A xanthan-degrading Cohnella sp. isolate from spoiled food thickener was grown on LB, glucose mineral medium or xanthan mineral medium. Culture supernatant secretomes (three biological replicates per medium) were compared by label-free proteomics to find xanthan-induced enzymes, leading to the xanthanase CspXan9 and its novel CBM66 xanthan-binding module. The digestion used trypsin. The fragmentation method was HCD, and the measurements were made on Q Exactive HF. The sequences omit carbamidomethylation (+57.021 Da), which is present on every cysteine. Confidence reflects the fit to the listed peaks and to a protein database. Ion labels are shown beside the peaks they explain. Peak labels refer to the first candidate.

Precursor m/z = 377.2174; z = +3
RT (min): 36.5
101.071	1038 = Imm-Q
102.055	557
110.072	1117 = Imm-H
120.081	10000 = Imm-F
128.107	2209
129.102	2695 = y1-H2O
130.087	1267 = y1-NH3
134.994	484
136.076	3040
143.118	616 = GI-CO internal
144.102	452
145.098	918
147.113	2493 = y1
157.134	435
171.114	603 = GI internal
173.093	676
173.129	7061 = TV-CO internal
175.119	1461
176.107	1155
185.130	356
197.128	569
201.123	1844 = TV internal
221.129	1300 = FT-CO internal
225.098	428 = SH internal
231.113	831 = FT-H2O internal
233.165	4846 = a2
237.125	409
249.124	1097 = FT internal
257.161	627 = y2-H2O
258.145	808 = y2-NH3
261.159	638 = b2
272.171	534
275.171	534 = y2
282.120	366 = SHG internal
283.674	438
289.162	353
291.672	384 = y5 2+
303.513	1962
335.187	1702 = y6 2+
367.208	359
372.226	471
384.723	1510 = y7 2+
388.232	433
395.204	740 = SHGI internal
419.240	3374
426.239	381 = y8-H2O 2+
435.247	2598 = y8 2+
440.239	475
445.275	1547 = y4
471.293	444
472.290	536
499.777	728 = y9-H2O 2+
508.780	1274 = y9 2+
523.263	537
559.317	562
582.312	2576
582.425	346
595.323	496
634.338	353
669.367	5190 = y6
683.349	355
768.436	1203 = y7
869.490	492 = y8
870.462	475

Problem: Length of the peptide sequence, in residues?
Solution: The peptide has 10 residues.

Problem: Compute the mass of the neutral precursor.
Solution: A neutral mass of 1128.630 Da follows from (m/z − 1.00728) × 3.

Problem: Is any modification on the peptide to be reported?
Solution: None to report.

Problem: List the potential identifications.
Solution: LFTVSHGIQK, 0.99

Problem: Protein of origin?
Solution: Methionine aminopeptidase (map, A0A3D9HUE8, Cohnella phaseoli), residues 143 to 152 (shared; other genes: 1).

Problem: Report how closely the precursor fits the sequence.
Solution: The computed m/z is 377.2170; the error is therefore +1.1 ppm.

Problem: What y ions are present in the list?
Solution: y1, y2, y4, y5, y6, y7, y8 and y9.

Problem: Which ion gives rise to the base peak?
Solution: At m/z 120.081: Imm-F, corresponding to the immonium ion of phenylalanine.